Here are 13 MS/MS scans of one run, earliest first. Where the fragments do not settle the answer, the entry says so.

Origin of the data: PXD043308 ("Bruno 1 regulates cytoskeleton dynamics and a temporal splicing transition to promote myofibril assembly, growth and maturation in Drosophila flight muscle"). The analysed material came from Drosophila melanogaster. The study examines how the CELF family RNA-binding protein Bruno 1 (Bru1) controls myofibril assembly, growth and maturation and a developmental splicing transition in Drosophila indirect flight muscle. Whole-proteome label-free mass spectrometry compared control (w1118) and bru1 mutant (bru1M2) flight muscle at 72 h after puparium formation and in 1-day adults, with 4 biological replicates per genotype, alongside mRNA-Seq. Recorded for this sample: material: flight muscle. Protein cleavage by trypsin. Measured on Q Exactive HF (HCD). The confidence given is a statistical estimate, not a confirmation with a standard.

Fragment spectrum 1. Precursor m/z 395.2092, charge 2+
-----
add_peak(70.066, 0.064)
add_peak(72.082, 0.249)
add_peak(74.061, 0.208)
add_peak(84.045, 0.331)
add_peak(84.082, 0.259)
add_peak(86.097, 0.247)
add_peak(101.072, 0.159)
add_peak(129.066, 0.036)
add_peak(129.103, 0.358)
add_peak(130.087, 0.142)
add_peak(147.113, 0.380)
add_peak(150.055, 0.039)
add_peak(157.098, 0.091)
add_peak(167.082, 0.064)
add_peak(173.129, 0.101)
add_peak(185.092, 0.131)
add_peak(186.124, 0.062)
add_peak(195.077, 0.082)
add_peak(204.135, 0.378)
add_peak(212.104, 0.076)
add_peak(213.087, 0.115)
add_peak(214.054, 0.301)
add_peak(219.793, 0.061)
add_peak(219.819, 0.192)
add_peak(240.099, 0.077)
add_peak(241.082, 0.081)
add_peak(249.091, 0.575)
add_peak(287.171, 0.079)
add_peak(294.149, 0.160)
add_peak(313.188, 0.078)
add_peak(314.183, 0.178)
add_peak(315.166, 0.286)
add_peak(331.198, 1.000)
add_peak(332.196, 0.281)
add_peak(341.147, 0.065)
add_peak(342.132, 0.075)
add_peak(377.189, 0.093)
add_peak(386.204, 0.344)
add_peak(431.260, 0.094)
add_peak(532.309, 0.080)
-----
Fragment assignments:
| m/z | ion |
|---|---|
| 147.113 | y(1) +K |
| 204.135 | y(2) +G |
| 332.196 | y(3) +Q |
| 431.260 | y(4) +V |
| 532.309 | y(5) +T |
| 129.103 | y(1)-H2O |
| 130.087 | y(1)-NH3 |
| 186.124 | y(2)-H2O |
| 314.183 | y(3)-H2O |
| 315.166 | y(3)-NH3 |
| 240.099 | b(2)-H2O |
| 241.082 | b(2)-NH3 |
| 341.147 | b(3)-H2O |
| 342.132 | b(3)-NH3 |
| 101.072 | a(1) |
| 386.204 | p-H2O++ |
| 72.082 | imm. V |
| 74.061 | imm. T |
| 84.045 | imm. E-H2O |
| 84.082 | imm. K-NH3 |
Best hit: QETVQGK - near certain
Bonds covered: 5 of 6; Source protein: Spectrin beta chain (beta-Spec, Q00963); Precursor neutral mass: 788.404 Da

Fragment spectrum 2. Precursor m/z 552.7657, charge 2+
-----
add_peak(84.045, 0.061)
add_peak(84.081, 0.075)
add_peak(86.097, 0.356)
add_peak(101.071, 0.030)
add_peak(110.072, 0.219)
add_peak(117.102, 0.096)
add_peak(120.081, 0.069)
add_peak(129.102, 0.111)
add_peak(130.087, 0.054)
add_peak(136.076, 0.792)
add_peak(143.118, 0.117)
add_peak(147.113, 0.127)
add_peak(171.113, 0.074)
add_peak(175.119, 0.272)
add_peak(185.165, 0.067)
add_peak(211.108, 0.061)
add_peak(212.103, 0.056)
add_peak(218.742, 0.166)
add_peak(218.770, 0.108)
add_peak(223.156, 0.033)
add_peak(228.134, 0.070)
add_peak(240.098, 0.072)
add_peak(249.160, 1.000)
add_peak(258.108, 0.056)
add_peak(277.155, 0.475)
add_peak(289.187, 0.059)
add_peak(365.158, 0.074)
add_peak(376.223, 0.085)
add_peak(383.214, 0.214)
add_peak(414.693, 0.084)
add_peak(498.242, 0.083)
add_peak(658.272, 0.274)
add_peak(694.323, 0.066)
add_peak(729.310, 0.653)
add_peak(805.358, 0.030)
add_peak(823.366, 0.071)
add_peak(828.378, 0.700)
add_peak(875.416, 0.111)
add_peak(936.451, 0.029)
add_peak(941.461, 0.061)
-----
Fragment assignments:
| m/z | ion |
|---|---|
| 175.119 | y(1) +R |
| 383.214 | y(3) +AH |
| 498.242 | y(4) +D |
| 658.272 | y(5) +C(cam) |
| 729.310 | y(6) +A |
| 365.158 | y(6)++ |
| 828.378 | y(7) +V |
| 414.693 | y(7)++ |
| 941.461 | y(8) +L |
| 277.155 | b(2) +YL |
| 376.223 | b(3) +V |
| 249.160 | a(2) |
| 143.118 | int. VA-CO |
| 171.113 | int. VA |
| 86.097 | imm. L/I |
| 110.072 | imm. H |
| 136.076 | imm. Y |
Best hit: YLVAC(cam)DAHR - near certain
Bonds covered: 7 of 8; Precursor neutral mass: 1103.517 Da

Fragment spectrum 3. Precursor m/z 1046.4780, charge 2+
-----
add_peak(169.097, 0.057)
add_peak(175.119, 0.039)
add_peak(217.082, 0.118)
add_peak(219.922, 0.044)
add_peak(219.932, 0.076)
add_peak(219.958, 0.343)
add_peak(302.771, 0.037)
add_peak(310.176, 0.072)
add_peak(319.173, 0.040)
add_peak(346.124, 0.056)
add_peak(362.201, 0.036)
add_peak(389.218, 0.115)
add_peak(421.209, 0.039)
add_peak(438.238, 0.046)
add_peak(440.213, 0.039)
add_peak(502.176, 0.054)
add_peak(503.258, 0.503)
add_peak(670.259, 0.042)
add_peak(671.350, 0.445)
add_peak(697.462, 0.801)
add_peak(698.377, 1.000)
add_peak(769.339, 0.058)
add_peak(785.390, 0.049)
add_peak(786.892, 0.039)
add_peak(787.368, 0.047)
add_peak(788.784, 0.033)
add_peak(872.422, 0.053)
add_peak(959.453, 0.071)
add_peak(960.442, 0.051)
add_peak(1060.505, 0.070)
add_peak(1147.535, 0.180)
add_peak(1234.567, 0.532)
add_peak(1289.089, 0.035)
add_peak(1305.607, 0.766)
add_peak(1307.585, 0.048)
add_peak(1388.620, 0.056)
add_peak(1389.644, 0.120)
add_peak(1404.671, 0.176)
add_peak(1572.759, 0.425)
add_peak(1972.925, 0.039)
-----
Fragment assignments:
| m/z | ion |
|---|---|
| 175.119 | y(1) +R |
| 319.173 | y(3) +SG |
| 503.258 | y(5) +PS |
| 671.350 | y(7) +PA |
| 785.390 | y(8) +N |
| 872.422 | y(9) +S |
| 959.453 | y(10) +S |
| 1060.505 | y(11) +T |
| 1147.535 | y(12) +S |
| 1234.567 | y(13) +S |
| 1305.607 | y(14) +A |
| 1404.671 | y(15) +V |
| 1572.759 | y(17) +PA |
| 786.892 | y(17)++ |
| 217.082 | b(2) +TD |
| 346.124 | b(3) +E |
| 502.176 | b(5)-H2O |
| 769.339 | b(8)-H2O |
| 169.097 | int. PA |
| 440.213 | int. PAPSS |
Best hit: TDESSPAVASSTSSNPAPSSGR - near certain
Bonds covered: 15 of 21; Source protein: RH64870p (Ucp4A, Q9VX14); Precursor neutral mass: 2090.941 Da

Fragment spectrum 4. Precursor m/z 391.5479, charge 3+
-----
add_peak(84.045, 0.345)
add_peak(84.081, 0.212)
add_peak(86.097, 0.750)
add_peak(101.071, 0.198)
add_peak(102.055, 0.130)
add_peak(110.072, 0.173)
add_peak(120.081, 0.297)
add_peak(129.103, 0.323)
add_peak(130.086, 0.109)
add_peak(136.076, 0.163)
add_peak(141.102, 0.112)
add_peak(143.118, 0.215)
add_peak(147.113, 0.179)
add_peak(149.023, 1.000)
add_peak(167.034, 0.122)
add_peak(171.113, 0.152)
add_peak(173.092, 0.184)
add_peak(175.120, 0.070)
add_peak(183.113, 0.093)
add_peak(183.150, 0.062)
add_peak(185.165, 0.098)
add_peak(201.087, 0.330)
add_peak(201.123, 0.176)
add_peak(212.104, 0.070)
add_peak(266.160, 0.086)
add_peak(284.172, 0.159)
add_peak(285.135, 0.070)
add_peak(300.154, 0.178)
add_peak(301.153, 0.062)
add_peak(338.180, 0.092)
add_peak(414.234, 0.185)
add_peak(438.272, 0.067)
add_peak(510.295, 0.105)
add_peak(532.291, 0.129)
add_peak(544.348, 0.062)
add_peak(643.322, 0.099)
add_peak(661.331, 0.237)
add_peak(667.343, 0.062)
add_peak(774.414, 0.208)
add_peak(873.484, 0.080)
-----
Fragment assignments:
| m/z | ion |
|---|---|
| 147.113 | y(1) +K |
| 284.172 | y(2) +H |
| 532.291 | y(4) +TF |
| 661.331 | y(5) +E |
| 774.414 | y(6) +I |
| 873.484 | y(7) +V |
| 171.113 | b(2) +VA |
| 300.154 | b(3) +E |
| 129.103 | y(1)-H2O |
| 130.086 | y(1)-NH3 |
| 266.160 | y(2)-H2O |
| 643.322 | y(5)-H2O |
| 143.118 | a(2) |
| 84.045 | imm. E-H2O |
| 84.081 | imm. K-NH3 |
| 86.097 | imm. L/I |
| 102.055 | imm. E |
| 110.072 | imm. H |
| 120.081 | imm. F |
Best hit: VAEVIETFHK - near certain
Bonds covered: 7 of 9; Source protein: Ankyrin 2, isoform U (Ank2, M9MRX4); Precursor neutral mass: 1171.622 Da

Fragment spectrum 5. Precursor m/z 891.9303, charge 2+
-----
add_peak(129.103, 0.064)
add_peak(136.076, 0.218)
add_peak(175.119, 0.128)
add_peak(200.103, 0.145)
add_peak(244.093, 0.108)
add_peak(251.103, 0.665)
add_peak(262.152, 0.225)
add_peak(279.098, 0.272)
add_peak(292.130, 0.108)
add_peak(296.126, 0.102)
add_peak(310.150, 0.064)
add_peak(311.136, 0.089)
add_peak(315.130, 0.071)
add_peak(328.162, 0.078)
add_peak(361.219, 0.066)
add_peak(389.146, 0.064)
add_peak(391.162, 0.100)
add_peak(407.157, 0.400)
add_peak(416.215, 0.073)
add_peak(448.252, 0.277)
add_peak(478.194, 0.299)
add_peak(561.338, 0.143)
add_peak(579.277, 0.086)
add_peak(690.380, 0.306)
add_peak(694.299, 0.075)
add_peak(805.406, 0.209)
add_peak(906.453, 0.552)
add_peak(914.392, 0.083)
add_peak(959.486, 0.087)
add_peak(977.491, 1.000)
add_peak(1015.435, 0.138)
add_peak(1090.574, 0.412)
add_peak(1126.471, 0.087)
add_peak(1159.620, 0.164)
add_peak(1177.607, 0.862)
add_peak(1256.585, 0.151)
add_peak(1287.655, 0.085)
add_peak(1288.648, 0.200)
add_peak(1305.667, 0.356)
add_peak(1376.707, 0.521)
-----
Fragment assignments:
| m/z | ion |
|---|---|
| 175.119 | y(1) +R |
| 262.152 | y(2) +S |
| 361.219 | y(3) +V |
| 448.252 | y(4) +S |
| 561.338 | y(5) +I |
| 690.380 | y(6) +E |
| 805.406 | y(7) +D |
| 906.453 | y(8) +T |
| 977.491 | y(9) +A |
| 1090.574 | y(10) +L |
| 1177.607 | y(11) +S |
| 1305.667 | y(12) +Q |
| 1376.707 | y(13) +A |
| 279.098 | b(2) +DY |
| 407.157 | b(3) +Q |
| 478.194 | b(4) +A |
| 959.486 | y(9)-H2O |
| 1287.655 | y(12)-H2O |
| 1288.648 | y(12)-NH3 |
| 389.146 | b(3)-H2O |
| 251.103 | a(2) |
| 200.103 | int. QA |
| 292.130 | int. YQ |
| 328.162 | int. QAQ |
| 136.076 | imm. Y |
Best hit: DYQAQSLATDEISVSR - near certain
Bonds covered: 14 of 15; Source protein: Protein Obscurin (Obsc, A8DYP0); Precursor neutral mass: 1781.846 Da

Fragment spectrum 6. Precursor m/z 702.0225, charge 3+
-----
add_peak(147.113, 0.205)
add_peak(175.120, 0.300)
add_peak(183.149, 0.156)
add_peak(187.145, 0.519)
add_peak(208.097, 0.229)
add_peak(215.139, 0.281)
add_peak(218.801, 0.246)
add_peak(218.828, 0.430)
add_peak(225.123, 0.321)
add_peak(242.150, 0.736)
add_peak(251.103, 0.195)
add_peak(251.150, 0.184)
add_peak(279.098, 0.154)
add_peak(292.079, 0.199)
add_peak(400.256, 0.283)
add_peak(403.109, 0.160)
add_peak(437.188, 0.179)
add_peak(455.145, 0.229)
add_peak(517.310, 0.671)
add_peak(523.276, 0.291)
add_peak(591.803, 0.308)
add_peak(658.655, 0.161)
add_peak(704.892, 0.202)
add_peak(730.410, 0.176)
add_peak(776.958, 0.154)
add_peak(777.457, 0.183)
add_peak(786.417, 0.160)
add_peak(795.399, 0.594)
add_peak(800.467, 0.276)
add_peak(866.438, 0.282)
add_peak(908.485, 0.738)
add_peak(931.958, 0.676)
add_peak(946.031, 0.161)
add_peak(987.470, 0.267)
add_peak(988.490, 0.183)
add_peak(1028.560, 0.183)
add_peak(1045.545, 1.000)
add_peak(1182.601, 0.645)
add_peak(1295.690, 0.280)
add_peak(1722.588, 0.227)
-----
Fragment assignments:
| m/z | ion |
|---|---|
| 175.120 | y(1) +R |
| 517.310 | y(4) +TQL |
| 795.399 | y(6) +YD |
| 908.485 | y(7) +L |
| 1045.545 | y(8) +H |
| 523.276 | y(8)++ |
| 1182.601 | y(9) +H |
| 591.803 | y(9)++ |
| 1295.690 | y(10) +L |
| 704.892 | y(11)++ +L |
| 786.417 | y(12)++ +Y |
| 866.438 | y(13)++ +C(cam) |
| 931.958 | y(14)++ +M |
| 242.150 | b(2) +LQ |
| 987.470 | y(15)-NH3++ |
| 225.123 | b(2)-NH3 |
| 251.103 | int. YD-CO |
| 251.150 | int. LH |
| 279.098 | int. YD |
| 292.079 | int. MC(cam) |
| 437.188 | int. C(cam)YL |
| 455.145 | int. MC(cam)Y |
Best hit: LQMC(cam)YLLHHLYDTQLR - near certain
Bonds covered: 11 of 15; Source protein: Ryanodine receptor (RyR, Q24498); Precursor neutral mass: 2103.046 Da

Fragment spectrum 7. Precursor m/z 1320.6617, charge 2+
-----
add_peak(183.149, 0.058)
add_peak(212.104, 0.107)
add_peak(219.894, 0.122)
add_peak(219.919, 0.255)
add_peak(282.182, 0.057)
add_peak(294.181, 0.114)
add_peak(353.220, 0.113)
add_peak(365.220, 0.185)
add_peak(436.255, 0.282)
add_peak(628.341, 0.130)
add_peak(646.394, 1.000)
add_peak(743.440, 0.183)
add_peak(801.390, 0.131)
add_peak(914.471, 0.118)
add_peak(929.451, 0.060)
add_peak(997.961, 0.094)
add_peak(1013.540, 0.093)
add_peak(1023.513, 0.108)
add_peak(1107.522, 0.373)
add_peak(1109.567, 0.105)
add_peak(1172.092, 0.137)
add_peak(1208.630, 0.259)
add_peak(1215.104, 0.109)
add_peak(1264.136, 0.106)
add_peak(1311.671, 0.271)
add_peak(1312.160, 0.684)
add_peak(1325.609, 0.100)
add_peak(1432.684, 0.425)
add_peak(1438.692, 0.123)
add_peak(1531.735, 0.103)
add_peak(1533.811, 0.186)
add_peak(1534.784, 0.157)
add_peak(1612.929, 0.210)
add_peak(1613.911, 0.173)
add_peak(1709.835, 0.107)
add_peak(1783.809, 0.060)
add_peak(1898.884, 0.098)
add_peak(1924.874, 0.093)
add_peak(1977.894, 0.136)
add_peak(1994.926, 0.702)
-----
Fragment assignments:
| m/z | ion |
|---|---|
| 294.181 | y(2) +FK |
| 365.220 | y(3) +A |
| 436.255 | y(4) +A |
| 646.394 | y(6) +PI |
| 1109.567 | y(10) |
| 1208.630 | y(11) +V |
| 1533.811 | y(14) +PLD |
| 1215.104 | y(23)++ |
| 212.104 | b(2) +NP |
| 1107.522 | b(11) |
| 1432.684 | b(14) +PLD |
| 1531.735 | b(15) +V |
| 1994.926 | b(19) |
| 997.961 | b(19)++ |
| 801.390 | b(16)-NH3++ |
| 1977.894 | b(19)-NH3 |
| 1311.671 | p-H2O++ |
| 1312.160 | p-NH3++ |
| 282.182 | int. PIA |
| 353.220 | int. PIAA |
Best hit: NPSPAGSPQRDPLDVSFNDPIAAFK - very likely
Bonds covered: 8 of 24; Source protein: Proline dehydrogenase 1, mitochondrial (slgA, Q04499); Precursor neutral mass: 2639.309 Da

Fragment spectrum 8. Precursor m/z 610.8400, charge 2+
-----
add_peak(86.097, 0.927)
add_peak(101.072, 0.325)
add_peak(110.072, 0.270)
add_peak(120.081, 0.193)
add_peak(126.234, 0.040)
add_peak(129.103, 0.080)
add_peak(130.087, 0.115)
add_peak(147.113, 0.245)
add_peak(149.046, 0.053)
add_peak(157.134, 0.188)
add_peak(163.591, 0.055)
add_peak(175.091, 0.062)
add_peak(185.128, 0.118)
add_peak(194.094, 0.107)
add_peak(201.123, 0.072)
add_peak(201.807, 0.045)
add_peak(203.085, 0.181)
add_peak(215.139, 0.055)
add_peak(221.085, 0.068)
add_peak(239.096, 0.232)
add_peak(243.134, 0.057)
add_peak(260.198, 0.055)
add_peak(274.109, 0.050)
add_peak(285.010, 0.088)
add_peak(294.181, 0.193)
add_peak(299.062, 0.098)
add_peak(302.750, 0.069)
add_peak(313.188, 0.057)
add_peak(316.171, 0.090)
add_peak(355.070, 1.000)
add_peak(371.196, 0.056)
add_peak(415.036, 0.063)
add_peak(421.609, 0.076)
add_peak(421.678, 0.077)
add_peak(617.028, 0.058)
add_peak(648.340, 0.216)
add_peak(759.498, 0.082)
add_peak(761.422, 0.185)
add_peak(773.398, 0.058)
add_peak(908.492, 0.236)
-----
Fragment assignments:
| m/z | ion |
|---|---|
| 147.113 | y(1) +K |
| 260.198 | y(2) +L |
| 648.340 | y(5) +EQM |
| 761.422 | y(6) +I |
| 908.492 | y(7) +F |
| 185.128 | b(2) +LA |
| 313.188 | b(3) +Q |
| 129.103 | y(1)-H2O |
| 130.087 | y(1)-NH3 |
| 157.134 | a(2) |
| 215.139 | int. IE-CO |
| 243.134 | int. IE |
| 371.196 | int. IEQ |
| 86.097 | imm. L/I |
| 101.072 | imm. Q |
| 120.081 | imm. F |
Best hit: LAQFIEQMLK - near certain
Bonds covered: 6 of 9; Source protein: asparagine--tRNA ligase (AsnRS-m, Q7JZR5); Precursor neutral mass: 1219.665 Da

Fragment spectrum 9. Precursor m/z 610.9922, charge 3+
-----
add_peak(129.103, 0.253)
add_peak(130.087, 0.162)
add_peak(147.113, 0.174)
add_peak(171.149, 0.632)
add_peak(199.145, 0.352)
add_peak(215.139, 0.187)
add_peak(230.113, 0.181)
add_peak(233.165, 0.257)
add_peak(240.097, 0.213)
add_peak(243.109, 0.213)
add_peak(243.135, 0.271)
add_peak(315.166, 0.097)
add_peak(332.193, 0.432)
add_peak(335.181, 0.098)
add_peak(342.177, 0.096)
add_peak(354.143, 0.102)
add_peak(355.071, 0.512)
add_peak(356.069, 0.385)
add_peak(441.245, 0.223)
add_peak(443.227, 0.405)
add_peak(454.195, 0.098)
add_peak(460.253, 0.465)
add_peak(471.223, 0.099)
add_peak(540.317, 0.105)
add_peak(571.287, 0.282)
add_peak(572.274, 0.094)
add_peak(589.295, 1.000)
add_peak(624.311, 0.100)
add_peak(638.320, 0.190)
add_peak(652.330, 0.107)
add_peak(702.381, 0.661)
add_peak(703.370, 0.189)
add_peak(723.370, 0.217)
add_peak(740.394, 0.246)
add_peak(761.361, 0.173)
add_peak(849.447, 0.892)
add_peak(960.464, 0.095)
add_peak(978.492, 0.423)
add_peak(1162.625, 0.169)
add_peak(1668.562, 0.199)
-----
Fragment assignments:
| m/z | ion |
|---|---|
| 147.113 | y(1) +K |
| 332.193 | y(3) +NA |
| 460.253 | y(4) +Q |
| 589.295 | y(5) +E |
| 702.381 | y(6) +L |
| 849.447 | y(7) +F |
| 978.492 | y(8) +E |
| 1162.625 | y(10) +AL |
| 199.145 | b(2) +VV |
| 441.245 | b(5) +AGN |
| 540.317 | b(6) +V |
| 740.394 | b(8) +EA |
| 129.103 | y(1)-H2O |
| 130.087 | y(1)-NH3 |
| 315.166 | y(3)-NH3 |
| 443.227 | y(4)-NH3 |
| 571.287 | y(5)-H2O |
| 572.274 | y(5)-NH3 |
| 652.330 | b(7)-NH3 |
| 723.370 | b(8)-NH3 |
| 171.149 | a(2) |
| 215.139 | int. LE-CO |
| 243.109 | int. QN |
| 243.135 | int. LE |
| 342.177 | int. VAGN |
Best hit: VVAGNVEALEFLEQNAK - near certain
Bonds covered: 12 of 16; Source protein: Probable malonyl-CoA-acyl carrier protein transacylase, mitochondrial (beg, Q8T3L6); Precursor neutral mass: 1829.955 Da

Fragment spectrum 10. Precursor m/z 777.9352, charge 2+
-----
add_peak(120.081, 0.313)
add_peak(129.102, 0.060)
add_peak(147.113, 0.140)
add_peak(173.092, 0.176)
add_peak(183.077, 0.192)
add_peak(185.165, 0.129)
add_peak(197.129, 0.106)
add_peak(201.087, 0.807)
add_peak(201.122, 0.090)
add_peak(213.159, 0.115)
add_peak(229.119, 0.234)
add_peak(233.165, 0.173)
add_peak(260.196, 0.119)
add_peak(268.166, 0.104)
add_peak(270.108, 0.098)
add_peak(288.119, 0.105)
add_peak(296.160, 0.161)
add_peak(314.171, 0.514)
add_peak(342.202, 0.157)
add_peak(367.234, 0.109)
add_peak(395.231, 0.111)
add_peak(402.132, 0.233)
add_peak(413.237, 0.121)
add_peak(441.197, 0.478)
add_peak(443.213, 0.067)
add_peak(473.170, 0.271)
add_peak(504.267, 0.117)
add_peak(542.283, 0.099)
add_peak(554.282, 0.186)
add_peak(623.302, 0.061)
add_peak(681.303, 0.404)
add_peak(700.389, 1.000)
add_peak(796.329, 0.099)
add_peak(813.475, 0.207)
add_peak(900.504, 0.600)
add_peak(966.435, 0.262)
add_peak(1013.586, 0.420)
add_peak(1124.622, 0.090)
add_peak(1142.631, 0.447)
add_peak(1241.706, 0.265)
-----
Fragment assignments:
| m/z | ion |
|---|---|
| 147.113 | y(1) +K |
| 260.196 | y(2) +I |
| 504.267 | y(4) +ED |
| 700.389 | y(6) +PV |
| 813.475 | y(7) +L |
| 900.504 | y(8) +S |
| 1013.586 | y(9) +I |
| 1142.631 | y(10) +E |
| 1241.706 | y(11) +V |
| 201.087 | b(2) +EA |
| 314.171 | b(3) +I |
| 413.237 | b(4) +V |
| 542.283 | b(5) +E |
| 129.102 | y(1)-H2O |
| 1124.622 | y(10)-H2O |
| 183.077 | b(2)-H2O |
| 296.160 | b(3)-H2O |
| 395.231 | b(4)-H2O |
| 173.092 | a(2) |
| 185.165 | int. IV-CO |
| 197.129 | int. PV |
| 201.122 | int. IS |
| 213.159 | int. IV |
| 229.119 | int. VE |
| 342.202 | int. IVE |
| 441.197 | int. PVED |
| 554.282 | int. PVEDI |
Best hit: EAIVEISLPVEDIK - near certain
Bonds covered: 10 of 13; Source protein: [F-actin]-monooxygenase Mical (Mical, Q86BA1); Precursor neutral mass: 1553.856 Da

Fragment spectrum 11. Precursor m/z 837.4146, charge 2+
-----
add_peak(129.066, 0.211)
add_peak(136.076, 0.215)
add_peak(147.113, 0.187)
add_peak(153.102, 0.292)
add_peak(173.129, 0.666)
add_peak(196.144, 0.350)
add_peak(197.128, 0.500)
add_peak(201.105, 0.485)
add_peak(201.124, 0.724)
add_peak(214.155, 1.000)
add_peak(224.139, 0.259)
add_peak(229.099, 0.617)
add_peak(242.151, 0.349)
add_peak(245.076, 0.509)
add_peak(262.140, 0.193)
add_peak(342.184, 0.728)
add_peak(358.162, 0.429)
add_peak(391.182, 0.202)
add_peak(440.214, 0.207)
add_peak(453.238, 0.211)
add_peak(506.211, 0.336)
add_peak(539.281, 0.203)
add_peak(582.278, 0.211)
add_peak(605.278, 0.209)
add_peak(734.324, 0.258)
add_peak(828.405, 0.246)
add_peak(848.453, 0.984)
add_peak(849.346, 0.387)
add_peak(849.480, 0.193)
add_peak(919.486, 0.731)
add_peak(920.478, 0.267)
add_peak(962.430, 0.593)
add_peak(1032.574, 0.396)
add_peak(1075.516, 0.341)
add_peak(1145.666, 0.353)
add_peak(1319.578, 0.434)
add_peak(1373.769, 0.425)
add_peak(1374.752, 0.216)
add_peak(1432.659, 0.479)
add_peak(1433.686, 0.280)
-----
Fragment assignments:
| m/z | ion |
|---|---|
| 147.113 | y(1) +K |
| 262.140 | y(2) +D |
| 391.182 | y(3) +E |
| 506.211 | y(4) +D |
| 605.278 | y(5) +V |
| 734.324 | y(6) +E |
| 849.346 | y(7) +D |
| 962.430 | y(8) +I |
| 1075.516 | y(9) +L |
| 1319.578 | y(11) +DE |
| 1432.659 | y(12) +L |
| 242.151 | b(2) +QI |
| 224.139 | b(2)-H2O |
| 453.238 | b(4)-NH3 |
| 582.278 | b(5)-NH3 |
| 214.155 | a(2) |
| 828.405 | p-H2O++ |
| 358.162 | int. LDE |
Best hit: QILDELIDEVDEDK - near certain
Bonds covered: 11 of 13; Source protein: Troponin C, isoform 2 (TpnC47D, P47948); Precursor neutral mass: 1672.815 Da

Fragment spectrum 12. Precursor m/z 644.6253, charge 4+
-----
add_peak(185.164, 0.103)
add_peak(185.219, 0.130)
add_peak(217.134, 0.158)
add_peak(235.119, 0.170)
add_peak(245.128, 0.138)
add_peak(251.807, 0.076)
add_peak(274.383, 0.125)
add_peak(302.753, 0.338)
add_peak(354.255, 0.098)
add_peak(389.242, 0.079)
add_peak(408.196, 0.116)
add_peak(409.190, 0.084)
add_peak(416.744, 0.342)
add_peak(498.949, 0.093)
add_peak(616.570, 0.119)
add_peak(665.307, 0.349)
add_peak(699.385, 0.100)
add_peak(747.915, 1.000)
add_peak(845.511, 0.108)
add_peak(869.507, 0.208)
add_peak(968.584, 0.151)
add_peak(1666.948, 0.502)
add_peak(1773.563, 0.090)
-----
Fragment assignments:
| m/z | ion |
|---|---|
| 845.511 | y(7) |
| 699.385 | y(11)++ |
| 747.915 | y(12)++ +P |
| 498.949 | y(12)+++ |
| 869.507 | b(8) |
| 968.584 | b(9) +V |
| 408.196 | int. PFY |
Best hit: KLVTLNAEVIPFYLEKLEQTVK - toss-up
Precursor neutral mass: 2574.472 Da

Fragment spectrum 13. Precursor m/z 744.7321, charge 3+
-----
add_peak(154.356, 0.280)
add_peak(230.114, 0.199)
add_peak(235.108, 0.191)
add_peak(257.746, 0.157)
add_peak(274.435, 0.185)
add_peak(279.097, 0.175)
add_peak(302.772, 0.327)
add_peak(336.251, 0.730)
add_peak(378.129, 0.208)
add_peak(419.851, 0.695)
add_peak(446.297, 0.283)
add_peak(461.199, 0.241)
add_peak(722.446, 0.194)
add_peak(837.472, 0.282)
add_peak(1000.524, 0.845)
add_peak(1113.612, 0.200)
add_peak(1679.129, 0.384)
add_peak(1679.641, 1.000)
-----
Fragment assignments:
| m/z | ion |
|---|---|
| 446.297 | y(4) |
| 722.446 | y(6) +YL |
| 837.472 | y(7) +D |
| 1000.524 | y(8) +Y |
| 1113.612 | y(9) +L |
| 230.114 | b(2) +QT |
| 461.199 | b(4)-NH3 |
Best hit: QTTFLSGLGDVLYDYLSIVK - very likely
Bonds covered: 6 of 19; Source protein: alpha-glucosidase (CD98hc, A0A0B4KGE4); Precursor neutral mass: 2231.174 Da